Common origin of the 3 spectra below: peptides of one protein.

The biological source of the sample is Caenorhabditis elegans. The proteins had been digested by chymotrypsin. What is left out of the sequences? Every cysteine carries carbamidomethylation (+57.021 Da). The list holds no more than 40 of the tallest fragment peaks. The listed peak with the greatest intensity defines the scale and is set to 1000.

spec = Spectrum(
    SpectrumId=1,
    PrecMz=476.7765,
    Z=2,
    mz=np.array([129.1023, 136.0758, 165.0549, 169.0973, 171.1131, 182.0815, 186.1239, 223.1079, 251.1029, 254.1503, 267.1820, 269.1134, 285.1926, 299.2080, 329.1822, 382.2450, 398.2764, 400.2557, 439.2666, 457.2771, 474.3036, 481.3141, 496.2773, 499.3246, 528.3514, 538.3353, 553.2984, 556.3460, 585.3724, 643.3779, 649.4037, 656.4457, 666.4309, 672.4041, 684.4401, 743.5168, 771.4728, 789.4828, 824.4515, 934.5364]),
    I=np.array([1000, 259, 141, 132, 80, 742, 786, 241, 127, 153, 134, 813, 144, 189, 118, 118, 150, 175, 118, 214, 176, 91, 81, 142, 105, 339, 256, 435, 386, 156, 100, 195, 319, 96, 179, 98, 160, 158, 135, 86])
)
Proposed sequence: KGTIGKVSY [99%]
Marked peaks: {"136.0758": "imm Y", "169.0973": "b(2)-NH3", "171.1131": "int(IG)", "182.0815": "y(1)", "186.1239": "b(2)", "251.1029": "y(2)-H2O", "269.1134": "y(2)", "285.1926": "int(GKV)", "299.2080": "int(IGK)", "329.1822": "int(GTIG)", "382.2450": "b(4)-H2O", "398.2764": "int(IGKV)", "400.2557": "b(4)", "439.2666": "b(5)-H2O", "457.2771": "b(5)", "496.2773": "y(4)", "553.2984": "y(5)", "585.3724": "b(6)", "656.4457": "a(7)", "666.4309": "b(7)-H2O", "684.4401": "b(7)", "771.4728": "b(8)", "824.4515": "y(8)"}

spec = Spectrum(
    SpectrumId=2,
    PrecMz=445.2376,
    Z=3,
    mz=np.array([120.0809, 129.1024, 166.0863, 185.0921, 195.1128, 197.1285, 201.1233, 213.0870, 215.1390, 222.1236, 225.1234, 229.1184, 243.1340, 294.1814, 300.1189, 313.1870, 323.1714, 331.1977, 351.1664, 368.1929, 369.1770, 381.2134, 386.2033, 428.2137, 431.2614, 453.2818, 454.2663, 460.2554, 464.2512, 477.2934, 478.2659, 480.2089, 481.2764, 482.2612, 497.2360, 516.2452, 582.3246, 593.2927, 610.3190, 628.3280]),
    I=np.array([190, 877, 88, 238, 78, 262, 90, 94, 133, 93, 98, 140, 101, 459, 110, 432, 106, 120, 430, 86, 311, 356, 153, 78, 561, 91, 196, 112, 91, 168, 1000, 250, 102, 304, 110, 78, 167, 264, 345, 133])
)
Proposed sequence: QKEIEIDPSKF [99%]
Marked peaks: {"120.0809": "b(2)-H2O++", "166.0863": "y(1)", "185.0921": "b(3)-NH3++", "201.1233": "int(ID-CO)", "213.0870": "int(DP)", "215.1390": "int(EI-CO)", "225.1234": "int(EI-H2O)", "229.1184": "int(ID)", "243.1340": "int(EI)", "294.1814": "y(2)", "300.1189": "int(DPS)", "313.1870": "int(PSK)", "368.1929": "b(3)-H2O", "369.1770": "b(3)-NH3", "381.2134": "y(3)", "386.2033": "b(3)", "428.2137": "int(DPSK)", "460.2554": "y(4)-H2O", "478.2659": "y(4)", "481.2764": "b(4)-H2O", "482.2612": "b(4)-NH3", "593.2927": "y(5)", "610.3190": "b(5)-H2O", "628.3280": "b(5)"}

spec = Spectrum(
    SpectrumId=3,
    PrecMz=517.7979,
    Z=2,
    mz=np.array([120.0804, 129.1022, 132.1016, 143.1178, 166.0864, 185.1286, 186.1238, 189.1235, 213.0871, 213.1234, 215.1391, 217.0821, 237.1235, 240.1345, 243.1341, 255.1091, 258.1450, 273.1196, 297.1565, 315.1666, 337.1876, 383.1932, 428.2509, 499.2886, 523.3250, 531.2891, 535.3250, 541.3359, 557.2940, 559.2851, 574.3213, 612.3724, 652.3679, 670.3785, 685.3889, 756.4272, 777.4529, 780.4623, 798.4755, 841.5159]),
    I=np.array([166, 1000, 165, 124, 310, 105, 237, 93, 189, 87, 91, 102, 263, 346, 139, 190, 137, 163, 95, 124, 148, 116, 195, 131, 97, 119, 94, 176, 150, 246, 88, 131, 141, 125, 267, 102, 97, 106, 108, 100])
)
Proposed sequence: KEIEGKIAF [99%]
Marked peaks: {"120.0804": "imm F", "166.0864": "y(1)", "237.1235": "y(2)", "240.1345": "b(2)-H2O", "258.1450": "b(2)", "297.1565": "int(EGK-H2O)", "315.1666": "int(EGK)", "428.2509": "int(IEGK)", "535.3250": "y(5)", "557.2940": "b(5)", "685.3889": "b(6)", "777.4529": "y(7)", "780.4623": "b(7)-H2O", "798.4755": "b(7)"}

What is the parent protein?
Small-subunit processome (CELE_F27C1.6, P91280).

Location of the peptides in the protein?
KEIEGKIAF (106-114), KGTIGKVSY (417-425), QKEIEIDPSKF (462-472).

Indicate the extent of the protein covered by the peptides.
Together they cover 29 out of 647 residues (4%).